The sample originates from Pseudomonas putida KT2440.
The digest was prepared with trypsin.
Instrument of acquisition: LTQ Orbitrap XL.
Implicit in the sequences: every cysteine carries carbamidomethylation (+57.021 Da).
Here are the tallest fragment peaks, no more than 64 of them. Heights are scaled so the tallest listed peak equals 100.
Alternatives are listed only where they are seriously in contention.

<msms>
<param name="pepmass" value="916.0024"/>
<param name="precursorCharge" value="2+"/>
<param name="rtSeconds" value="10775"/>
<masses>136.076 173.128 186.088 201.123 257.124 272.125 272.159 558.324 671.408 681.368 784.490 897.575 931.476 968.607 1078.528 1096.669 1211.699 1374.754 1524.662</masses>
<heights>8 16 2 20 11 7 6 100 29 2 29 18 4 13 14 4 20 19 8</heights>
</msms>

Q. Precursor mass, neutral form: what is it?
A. By the relation M = (m/z − 1.00728) × 2, M is 1829.990 Da.

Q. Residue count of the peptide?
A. It contains 17 residues.

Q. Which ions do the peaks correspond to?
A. y5 (558.324), y6 (671.408), y7 (784.490), y8 (897.575), y9 (968.607), y10 (1096.669), y11 (1211.699), y12 (1374.754), b2 (201.123), b3 (272.159), a2 (173.128), internal GQ (186.088), internal AGQ (257.124), imm Y (136.076)

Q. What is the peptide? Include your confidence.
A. SLAGQYDQAILLPNSLK, 99%